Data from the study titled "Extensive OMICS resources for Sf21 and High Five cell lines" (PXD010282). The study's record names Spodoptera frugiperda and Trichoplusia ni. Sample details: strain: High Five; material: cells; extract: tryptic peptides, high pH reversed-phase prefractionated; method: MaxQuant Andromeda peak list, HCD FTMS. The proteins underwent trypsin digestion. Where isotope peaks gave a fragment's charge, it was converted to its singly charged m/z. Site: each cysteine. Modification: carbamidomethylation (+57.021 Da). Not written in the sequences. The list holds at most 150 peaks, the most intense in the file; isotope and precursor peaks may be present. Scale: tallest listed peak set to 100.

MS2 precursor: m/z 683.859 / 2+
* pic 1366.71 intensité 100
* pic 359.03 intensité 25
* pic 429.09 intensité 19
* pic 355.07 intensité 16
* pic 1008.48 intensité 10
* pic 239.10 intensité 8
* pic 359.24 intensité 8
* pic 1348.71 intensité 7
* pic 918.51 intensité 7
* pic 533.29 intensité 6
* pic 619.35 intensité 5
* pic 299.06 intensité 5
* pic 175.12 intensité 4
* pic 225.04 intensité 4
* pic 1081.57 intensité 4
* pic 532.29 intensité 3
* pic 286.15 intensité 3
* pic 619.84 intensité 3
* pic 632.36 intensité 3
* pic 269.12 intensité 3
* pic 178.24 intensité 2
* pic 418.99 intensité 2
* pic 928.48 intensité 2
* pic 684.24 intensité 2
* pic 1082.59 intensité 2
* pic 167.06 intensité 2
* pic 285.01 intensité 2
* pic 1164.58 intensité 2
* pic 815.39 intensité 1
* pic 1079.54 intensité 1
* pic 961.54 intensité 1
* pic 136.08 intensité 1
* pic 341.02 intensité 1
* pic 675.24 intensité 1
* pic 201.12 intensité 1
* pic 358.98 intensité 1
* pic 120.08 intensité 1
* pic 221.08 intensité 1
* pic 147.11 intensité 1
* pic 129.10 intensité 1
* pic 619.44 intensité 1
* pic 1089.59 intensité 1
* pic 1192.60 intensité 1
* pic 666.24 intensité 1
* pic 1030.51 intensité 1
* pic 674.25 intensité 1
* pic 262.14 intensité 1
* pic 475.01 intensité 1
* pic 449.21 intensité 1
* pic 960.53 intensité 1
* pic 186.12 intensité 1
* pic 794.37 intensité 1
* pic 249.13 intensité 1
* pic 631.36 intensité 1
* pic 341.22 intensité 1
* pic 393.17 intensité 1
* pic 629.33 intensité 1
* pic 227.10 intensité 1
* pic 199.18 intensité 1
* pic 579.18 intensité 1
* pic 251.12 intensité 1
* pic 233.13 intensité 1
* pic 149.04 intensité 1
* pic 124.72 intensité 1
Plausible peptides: {"ERYPTFVDALR": "almost certain, 99%"}
Monoisotopic mass: 1365.7041 Da
Explained intensity: 52%
Measured neutral mass: 1365.703 Da
Annotated peaks: {"1366.71": "precursor", "1008.48": "b8", "359.24": "y3", "918.51": "y8", "619.35": "y10^2", "175.12": "y1", "1081.57": "y9", "532.29": "y9-H2O^2", "286.15": "b2", "269.12": "b2-NH3", "136.08": "Y immonium", "120.08": "F immonium", "1192.60": "b10", "449.21": "b3"}